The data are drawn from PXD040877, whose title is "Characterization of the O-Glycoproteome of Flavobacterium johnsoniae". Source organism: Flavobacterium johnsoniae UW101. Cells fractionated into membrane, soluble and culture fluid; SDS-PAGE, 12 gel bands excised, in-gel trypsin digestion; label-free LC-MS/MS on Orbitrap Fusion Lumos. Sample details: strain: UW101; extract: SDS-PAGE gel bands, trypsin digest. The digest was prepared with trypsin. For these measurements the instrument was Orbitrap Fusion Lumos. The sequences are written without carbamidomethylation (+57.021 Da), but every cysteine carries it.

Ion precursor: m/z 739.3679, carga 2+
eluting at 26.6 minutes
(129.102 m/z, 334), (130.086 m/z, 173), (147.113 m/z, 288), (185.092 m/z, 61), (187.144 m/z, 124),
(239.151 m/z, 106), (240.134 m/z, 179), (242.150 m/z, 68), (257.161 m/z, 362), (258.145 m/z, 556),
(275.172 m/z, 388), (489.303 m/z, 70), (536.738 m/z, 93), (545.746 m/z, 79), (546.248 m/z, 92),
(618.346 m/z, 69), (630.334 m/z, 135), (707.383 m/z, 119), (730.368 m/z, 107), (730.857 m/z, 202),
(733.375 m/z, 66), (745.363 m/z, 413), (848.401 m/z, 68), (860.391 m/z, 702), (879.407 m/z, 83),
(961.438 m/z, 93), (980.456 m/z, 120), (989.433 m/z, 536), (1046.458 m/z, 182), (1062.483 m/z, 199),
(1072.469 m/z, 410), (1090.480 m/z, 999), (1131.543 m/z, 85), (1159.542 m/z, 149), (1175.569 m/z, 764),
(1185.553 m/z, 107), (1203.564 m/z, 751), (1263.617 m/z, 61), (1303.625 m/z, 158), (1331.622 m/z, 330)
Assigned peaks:
y1 +K 147.11
y2 +Q 275.17
y4 +TI 489.30
y5 +E 618.35
y6 +D 733.38
y7 +D 848.40
b5 630.33
b6 +D 745.36
b7 +D 860.39
b8 +E 989.43
b9 +T 1090.48
b9++ 545.75
b10 +I 1203.56
b11 +Q 1331.62
y1-H2O 129.10
y1-NH3 130.09
y2-H2O 257.16
y2-NH3 258.15
b9-H2O 1072.47
b9-H2O++ 536.74
b10-H2O 1185.55
a8 961.44
a9 1062.48
a10 1175.57
a11 1303.63
prec-H2O++ 730.37
prec-NH3++ 730.86
int(IQ) 242.15
b9++ M+1 546.25
Leading candidate: [+26.0157]-RGYNLDDETIQK
Certainty: moderate, 70%
Not ruled out: anything else (very weak, 30%)
Neutral mass: 1476.721 Da